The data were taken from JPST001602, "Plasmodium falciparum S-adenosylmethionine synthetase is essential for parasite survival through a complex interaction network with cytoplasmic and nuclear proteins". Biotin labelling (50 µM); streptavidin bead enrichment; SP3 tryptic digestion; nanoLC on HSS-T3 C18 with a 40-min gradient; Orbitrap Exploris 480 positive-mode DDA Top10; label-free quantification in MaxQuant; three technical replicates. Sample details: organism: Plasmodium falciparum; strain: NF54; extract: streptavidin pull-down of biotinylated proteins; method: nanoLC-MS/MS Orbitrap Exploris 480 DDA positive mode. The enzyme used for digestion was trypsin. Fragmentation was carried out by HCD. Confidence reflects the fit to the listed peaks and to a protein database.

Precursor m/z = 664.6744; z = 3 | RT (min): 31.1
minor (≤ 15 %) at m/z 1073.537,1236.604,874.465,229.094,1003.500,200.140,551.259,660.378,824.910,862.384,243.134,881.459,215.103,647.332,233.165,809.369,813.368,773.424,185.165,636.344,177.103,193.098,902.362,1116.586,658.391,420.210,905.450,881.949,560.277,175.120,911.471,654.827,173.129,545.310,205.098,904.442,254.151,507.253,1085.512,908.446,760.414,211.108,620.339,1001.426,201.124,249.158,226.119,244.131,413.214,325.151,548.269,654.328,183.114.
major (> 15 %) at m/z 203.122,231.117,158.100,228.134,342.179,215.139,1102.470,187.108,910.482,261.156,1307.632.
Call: MVINNLAYYHDLGNINK, 99%
Modifications: none; Intensity explained: 39%; Bonds covered: 10 of 16; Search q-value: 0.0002; Neutral mass: 1991.001 Da; Stretches of unproven order: M1-V2, N4-L6, G13-I15, N16-K17
Explained peaks: a2 = 203.122; b2 = 231.117; y2-NH3 = 244.131; y2 = 261.156; internal-INN = 342.179; internal-NNLA = 413.214; y5 = 545.310; y11++ = 654.328; y11++ M+1 = 654.827; y6 = 658.391; y7 = 773.424; y14++ = 824.910; y15++ = 881.459; y8 = 910.482; y9 = 1073.537; y10 = 1236.604; y11 = 1307.632